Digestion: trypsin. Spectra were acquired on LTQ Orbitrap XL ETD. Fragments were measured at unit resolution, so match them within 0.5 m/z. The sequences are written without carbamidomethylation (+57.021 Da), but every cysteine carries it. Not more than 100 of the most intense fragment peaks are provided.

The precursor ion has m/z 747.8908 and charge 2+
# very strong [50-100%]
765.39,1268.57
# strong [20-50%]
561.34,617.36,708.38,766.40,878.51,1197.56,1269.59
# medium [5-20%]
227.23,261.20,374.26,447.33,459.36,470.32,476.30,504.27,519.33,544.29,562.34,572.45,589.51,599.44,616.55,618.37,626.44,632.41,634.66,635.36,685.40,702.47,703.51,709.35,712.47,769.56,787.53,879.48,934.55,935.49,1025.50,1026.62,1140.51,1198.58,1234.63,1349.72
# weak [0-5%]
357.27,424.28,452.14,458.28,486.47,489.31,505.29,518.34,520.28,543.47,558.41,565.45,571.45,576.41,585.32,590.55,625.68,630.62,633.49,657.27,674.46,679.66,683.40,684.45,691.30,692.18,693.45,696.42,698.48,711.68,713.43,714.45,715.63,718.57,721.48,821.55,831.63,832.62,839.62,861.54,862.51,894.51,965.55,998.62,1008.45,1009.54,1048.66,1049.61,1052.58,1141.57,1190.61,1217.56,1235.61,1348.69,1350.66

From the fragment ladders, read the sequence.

The precursor, m/z 747.8908 with charge state 2+, has neutral mass 1493.767 Da.

y ions: C-terminus first, starting mass water plus a proton (19.018):
y2 261.20: +242.18 = perhaps E + L/I, or K/Q + N (order unknown)
y3 447.33: +186.13 = W
y4 561.34: +114.01 = N
y5 708.38: +147.04 = F
y6 765.39: +57.01 = G
y7 878.51: +113.12 = L/I
y8 1025.50: +146.99 = F
y9 1140.51: +115.01 = D
y10 1197.56: +57.05 = G
y11 1268.57: +71.01 = A
Remainder from the last y ion to MH+: 226.20 = perhaps E + P, or L/I + L/I (order unknown)

b ions read from the N-terminal end; the starting point is a proton (1.007):
b2 227.23: +226.22 = perhaps E + P, or L/I + L/I (order unknown)
b? 470.32: +243.09 = perhaps D + K/Q, or E + N, or G + W, or R + S (order unknown)
b? 617.36: +147.04 = F
b? 787.53: +170.17 = perhaps A + V, or G + L/I (order unknown)
b? 934.55: +147.02 = F
b? 1048.66: +114.11 = N
b? 1234.63: +185.97 = W
b? 1348.69: +114.06 = N
Delta mass, final b ion to full peptide (MH+ minus water): 128.07 = K/Q

Combined: [226.22 Da]AGDFLGFNWN(K/Q). These steps give only the mass of each gap. Mass does not tell L from I, so L stands for either.

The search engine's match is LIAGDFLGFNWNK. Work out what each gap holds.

226.22 Da is LI, whose residues add up to 226.168.
Its calculated mass is 1493.767 Da, and the precursor gives 1493.767.

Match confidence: 99%
Peaks accounted for: y_6 at 765.39, y_11 at 1268.57, y_11 M+1 at 1269.59, y_7 at 878.51, y_6 M+1 at 766.40, y_4 at 561.34, y_10 at 1197.56, b_6 at 617.36, y_5 at 708.38, y_7 M+1 at 879.48, y_8 at 1025.50, y_10 M+1 at 1198.58, b_7-H2O at 712.47, b_9 at 934.55, a_7 at 702.47, y_8 M+1 at 1026.62, b_6 M+1 at 618.37, y_3 at 447.33, y_9 at 1140.51, b_5 at 470.32, y_5 M+1 at 709.35, y_4 M+1 at 562.34, b_9 M+1 at 935.49, b_11 at 1234.63, y_2 at 261.20, y_4-NH3 at 544.29, b_8 at 787.53, b_2 at 227.23, b_7-H2O M+1 at 713.43, y_9 M+1 at 1141.57, b_11 M+1 at 1235.61, b_10 at 1048.66, y_7-NH3 at 861.54, b_12 at 1348.69, b_11-NH3 at 1217.56